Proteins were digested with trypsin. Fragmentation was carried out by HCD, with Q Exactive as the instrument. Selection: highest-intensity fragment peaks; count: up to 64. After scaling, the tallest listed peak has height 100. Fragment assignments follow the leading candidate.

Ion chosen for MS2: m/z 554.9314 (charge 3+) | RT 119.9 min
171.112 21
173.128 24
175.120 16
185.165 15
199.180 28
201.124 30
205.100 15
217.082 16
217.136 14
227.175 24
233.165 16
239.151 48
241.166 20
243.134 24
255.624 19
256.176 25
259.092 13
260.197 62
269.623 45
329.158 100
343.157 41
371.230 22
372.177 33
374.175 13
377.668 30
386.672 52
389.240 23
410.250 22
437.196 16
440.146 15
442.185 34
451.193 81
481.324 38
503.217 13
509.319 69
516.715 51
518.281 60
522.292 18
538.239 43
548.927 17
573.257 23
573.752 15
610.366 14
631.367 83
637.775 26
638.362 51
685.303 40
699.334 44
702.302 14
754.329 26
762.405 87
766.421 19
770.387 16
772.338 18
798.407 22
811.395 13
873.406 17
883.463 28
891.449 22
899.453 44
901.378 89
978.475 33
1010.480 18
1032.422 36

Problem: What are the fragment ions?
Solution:
901.378: b(7)
762.405: y(6)
631.367: y(5)
451.193: b(7)++
260.197: y(2)
518.281: y(4)
386.672: b(6)++
516.715: b(8)++
269.623: b(4)++
538.239: b(4)
343.157: b(5)++
685.303: b(5)
1032.422: b(8)
442.185: b(7)-H2O++
372.177: internal-LEE
978.475: y(8)
377.668: b(6)-H2O++
754.329: b(6)-H2O
637.775: b(10)++
243.134: internal-LE
573.257: b(9)++
389.240: y(3)
891.449: y(7)
371.230: y(3)-H2O
772.338: b(6)
548.927: p-H2O+++
217.082: internal-SE
205.100: b(3)++
702.302: b(11)++
259.092: internal-EE
374.175: internal-EML
503.217: internal-EMLE

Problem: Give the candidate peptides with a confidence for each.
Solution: {"HRDEFSEMLEELK": 0.99}

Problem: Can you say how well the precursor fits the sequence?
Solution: That is an error of +0.3 ppm, since the calculated m/z is 554.9313.

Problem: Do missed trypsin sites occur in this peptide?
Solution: Missed after R2; count 1.